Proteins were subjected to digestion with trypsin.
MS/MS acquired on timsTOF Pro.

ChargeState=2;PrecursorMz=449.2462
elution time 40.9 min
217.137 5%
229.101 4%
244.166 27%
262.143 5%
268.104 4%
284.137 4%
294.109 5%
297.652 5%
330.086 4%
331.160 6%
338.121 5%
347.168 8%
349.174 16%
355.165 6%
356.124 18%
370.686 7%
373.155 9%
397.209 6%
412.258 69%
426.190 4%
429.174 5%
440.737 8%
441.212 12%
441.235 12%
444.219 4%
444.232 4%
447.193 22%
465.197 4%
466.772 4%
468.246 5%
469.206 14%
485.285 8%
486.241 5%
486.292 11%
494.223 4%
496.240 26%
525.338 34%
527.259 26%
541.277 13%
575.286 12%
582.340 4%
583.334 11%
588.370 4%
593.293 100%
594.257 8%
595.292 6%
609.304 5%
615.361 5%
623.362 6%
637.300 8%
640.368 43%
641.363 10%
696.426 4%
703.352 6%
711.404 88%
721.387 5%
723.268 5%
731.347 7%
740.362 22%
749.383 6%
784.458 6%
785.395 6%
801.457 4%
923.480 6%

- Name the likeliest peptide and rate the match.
  1. WADIPAPK - 0.99

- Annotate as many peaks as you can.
  244.166 (y2), 373.155 (b3), 397.209 (internal ADIP), 412.258 (y4), 440.737 (precursor-NH3 2+), 486.241 (b4), 525.338 (y5), 640.368 (y6), 711.404 (y7)

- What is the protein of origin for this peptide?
  Alpha-aminoadipic semialdehyde dehydrogenase (ALDH7A1, P49419), residues 102 to 109.

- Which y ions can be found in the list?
  y2, y4, y5, y6 and y7.

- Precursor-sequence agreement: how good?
  Error in ppm: +2.5 (calculated m/z 449.2451).

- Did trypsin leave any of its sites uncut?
  Missed sites: 0.